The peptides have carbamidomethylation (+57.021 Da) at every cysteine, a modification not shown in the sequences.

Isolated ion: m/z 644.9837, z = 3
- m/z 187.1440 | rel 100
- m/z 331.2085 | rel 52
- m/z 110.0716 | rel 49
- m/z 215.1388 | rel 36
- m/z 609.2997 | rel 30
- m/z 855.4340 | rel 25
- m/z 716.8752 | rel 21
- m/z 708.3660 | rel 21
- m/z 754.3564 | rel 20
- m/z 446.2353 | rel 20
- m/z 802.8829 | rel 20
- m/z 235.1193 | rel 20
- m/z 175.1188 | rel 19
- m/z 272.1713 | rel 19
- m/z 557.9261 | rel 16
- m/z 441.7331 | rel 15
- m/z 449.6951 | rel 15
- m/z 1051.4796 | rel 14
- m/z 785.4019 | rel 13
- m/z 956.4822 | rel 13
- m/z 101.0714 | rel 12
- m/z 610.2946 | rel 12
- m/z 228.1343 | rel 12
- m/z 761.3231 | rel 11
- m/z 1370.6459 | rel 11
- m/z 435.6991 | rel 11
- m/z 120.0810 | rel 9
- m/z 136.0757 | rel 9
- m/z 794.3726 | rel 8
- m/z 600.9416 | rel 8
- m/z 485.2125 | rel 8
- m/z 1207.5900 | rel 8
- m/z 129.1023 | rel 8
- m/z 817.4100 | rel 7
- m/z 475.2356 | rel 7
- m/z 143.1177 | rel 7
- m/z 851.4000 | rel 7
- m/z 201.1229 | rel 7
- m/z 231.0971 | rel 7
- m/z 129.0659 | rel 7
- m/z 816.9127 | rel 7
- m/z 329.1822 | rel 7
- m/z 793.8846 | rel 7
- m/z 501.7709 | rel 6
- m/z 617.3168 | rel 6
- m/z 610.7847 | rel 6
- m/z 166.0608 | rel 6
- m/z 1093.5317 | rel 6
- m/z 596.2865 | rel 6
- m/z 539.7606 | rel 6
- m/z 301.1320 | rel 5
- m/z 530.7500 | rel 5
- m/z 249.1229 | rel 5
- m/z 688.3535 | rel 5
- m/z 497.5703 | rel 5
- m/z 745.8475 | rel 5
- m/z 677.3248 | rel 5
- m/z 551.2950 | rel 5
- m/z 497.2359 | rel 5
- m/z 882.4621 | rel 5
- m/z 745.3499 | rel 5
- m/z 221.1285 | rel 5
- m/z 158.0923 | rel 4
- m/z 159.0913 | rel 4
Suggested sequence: TLNPHYNHTFVYN[Deamidated]GVR [confident, 99%]
PTMs: deamidation on N13; Calculated monoisotopic mass: 1931.9278 Da; Precursor mass error: +0.7 ppm; Share of listed intensity explained: 64%; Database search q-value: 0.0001; Taxon: Homo sapiens; Observed mass: 1931.929 Da
Interpreted peaks: 187.1440 [a2] | 331.2085 [y3] | 110.0716 [immonium H] | 215.1388 [b2] | 609.2997 [y5] | 855.4340 [y7] | 708.3660 [y6] | 754.3564 [y12++] | 446.2353 [y4] | 802.8829 [y13++] | 235.1193 [int. PH] | 175.1188 [y1] | 956.4822 [y8] | 228.1343 [int. LN] | 1370.6459 [y11] | 120.0810 [immonium F] | 136.0757 [immonium Y] | 794.3726 [y13-NH3++] | 1207.5900 [y10] | 329.1822 [b3] | 793.8846 [y13-H2O++] | 1093.5317 [y9] | 539.7606 [b9++] | 301.1320 [int. HY] | 530.7500 [b9-H2O++] | 249.1229 [int. TF] | 745.8475 [y12-NH3++] | 745.3499 [y12-H2O++] | 221.1285 [int. TF-CO] | 158.0923 [y1-NH3]

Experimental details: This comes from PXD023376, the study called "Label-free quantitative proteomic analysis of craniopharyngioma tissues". In terms of species, the sample is from Homo sapiens. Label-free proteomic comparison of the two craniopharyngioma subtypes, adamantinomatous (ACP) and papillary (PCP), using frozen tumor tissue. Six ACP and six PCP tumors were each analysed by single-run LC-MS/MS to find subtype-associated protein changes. Conditions of this sample: material: tumor tissue; clinical group: adamantinomatous craniopharyngioma. The peptides come from proteins digested with trypsin. Instrument: Q Exactive Plus (fragmentation by HCD).